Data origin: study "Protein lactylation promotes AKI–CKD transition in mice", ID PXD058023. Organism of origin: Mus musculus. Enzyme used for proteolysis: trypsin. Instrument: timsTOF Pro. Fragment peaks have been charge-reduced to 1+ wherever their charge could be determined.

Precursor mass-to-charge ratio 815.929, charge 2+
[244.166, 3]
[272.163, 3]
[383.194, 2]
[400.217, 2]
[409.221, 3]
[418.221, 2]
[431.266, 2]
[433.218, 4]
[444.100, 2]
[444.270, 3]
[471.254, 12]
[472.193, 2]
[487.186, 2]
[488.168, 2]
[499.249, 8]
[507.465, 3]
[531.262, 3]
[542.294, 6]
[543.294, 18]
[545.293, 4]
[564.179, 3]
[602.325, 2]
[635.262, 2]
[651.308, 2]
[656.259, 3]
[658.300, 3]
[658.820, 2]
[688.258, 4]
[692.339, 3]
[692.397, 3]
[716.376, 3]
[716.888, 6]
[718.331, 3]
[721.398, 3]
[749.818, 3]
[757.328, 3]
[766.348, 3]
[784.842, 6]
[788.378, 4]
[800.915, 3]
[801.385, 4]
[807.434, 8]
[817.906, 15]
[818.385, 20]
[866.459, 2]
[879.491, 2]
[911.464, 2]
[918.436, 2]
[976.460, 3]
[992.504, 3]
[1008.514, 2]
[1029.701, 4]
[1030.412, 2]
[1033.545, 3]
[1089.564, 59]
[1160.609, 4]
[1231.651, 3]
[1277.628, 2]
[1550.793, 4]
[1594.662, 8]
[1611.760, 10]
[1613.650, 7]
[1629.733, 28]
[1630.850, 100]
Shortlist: {"AQK(+72.02)AAPGGASPTIFSR": "75%"}
Observed mass: 1629.843 Da
Peak labels: 409.221 is y3, 807.434 is y7, 992.504 is y10, 1089.564 is y11, 545.293 is y11²⁺, 1160.609 is y12, 1231.651 is y13, 716.376 is y14²⁺, 400.217 is b3, 471.254 is b4, 542.294 is b5, 911.464 is b10, 1008.514 is b11, 383.194 is b3-NH3, 1630.850 is p